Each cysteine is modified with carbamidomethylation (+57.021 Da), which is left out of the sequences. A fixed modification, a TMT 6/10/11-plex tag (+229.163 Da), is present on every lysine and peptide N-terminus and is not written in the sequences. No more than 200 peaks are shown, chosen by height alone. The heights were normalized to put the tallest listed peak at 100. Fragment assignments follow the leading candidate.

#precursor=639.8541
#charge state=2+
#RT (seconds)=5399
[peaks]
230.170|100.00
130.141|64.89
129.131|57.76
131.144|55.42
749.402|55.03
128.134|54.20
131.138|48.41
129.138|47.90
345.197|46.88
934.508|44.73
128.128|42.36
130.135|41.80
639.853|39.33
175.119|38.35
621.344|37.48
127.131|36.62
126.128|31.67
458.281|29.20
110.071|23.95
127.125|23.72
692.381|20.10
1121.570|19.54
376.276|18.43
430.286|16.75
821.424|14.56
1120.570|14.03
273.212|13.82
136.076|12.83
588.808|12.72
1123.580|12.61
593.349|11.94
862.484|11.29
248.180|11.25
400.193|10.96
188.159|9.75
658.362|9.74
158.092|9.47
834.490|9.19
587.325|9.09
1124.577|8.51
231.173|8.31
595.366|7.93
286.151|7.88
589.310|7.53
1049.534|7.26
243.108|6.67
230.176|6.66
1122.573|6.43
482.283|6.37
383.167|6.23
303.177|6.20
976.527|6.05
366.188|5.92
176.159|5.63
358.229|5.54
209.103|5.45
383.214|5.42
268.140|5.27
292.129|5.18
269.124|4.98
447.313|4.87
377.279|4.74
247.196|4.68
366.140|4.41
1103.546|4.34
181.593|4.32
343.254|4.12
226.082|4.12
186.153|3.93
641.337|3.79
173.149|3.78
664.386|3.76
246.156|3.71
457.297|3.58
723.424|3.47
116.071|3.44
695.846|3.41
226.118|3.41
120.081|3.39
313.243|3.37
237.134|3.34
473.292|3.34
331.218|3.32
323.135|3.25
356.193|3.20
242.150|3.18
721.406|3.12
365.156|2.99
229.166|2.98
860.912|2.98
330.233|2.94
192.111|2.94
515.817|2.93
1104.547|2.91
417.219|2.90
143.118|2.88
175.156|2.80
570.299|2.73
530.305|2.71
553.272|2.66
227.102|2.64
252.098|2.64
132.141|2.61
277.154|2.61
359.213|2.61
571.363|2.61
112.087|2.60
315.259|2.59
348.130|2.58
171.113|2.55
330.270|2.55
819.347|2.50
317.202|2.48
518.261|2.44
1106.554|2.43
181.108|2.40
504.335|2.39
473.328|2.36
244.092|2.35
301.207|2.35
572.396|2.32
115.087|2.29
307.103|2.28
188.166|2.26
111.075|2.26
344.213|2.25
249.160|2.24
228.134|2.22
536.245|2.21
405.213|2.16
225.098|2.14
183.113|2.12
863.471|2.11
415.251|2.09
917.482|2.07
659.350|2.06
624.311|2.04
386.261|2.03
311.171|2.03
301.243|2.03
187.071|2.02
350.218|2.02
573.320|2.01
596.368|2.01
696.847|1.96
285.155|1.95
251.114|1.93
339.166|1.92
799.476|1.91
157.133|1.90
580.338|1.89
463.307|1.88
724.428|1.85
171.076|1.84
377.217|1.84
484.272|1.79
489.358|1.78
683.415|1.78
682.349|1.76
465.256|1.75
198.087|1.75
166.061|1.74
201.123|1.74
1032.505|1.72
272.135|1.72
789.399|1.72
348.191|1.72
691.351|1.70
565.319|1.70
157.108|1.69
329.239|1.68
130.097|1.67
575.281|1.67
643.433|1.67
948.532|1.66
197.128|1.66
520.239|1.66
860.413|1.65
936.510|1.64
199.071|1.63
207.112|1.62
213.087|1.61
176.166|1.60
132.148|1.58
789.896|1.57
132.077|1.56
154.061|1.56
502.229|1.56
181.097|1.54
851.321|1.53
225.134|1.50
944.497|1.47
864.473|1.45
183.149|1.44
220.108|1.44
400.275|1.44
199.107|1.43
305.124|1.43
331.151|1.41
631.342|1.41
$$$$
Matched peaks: 112.087 (imm. R-NH3), 126.128 (reporter ion), 127.125 (reporter ion), 127.131 (reporter ion), 128.128 (reporter ion), 128.134 (reporter ion), 129.131 (reporter ion), 129.138 (reporter ion), 130.135 (reporter ion), 130.141 (reporter ion), 131.138 (reporter ion), 131.144 (reporter ion), 132.141 (reporter ion M+1), 132.148 (reporter ion M+1), 136.076 (imm. Y), 143.118 (GL-CO internal), 157.108 (y1-H2O), 158.092 (y1-NH3), 171.113 (GL internal), 175.119 (y1), 228.134 (LN internal), 230.170 (tag ion), 231.173 (tag ion M+1), 242.150 (AGL internal), 243.108 (NQ internal), 249.160 (LY-CO internal), 277.154 (LY internal), 285.155 (GLN internal), 286.151 (y2-NH3), 292.129 (YAG internal), 303.177 (y2), 317.202 (a1), 345.197 (b1), 348.191 (LYA internal), 356.193 (LNQ internal), 400.193 (y3-NH3), 405.213 (LYAG internal), 417.219 (y3), 430.286 (a2), 458.281 (b2), 530.305 (y4), 570.299 (y5-NH3), 587.325 (y5), 593.349 (a3), 621.344 (b3), 631.342 (parent-NH3 2+), 639.853 (parent 2+), 658.362 (y6), 664.386 (a4), 692.381 (b4), 721.406 (a5), 749.402 (b5), 821.424 (y7), 834.490 (a6), 862.484 (b6), 917.482 (y8-NH3), 934.508 (y8), 948.532 (a7), 976.527 (b7)
First choice: DLYAGLNQR - very high, 99%
Elemental formula: C53[13C]4H92N15[15N]O17 | Calculated mass: 1277.6931 Da | Error: +0.4 ppm | Share of listed intensity explained: 69% | Bonds covered: 8 of 8 | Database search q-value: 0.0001

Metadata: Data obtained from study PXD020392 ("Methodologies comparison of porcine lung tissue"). The biological material was derived from Sus scrofa domesticus. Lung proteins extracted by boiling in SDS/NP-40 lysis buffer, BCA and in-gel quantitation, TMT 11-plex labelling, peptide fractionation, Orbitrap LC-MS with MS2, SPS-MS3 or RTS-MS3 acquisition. Sample conditions: material: lung tissue; tmt mix: control and hydrogen sulfide inhalation lung samples; fraction: fraction 4. The digest was prepared with trypsin. Note that the data were acquired on Orbitrap Fusion Lumos with HCD fragmentation.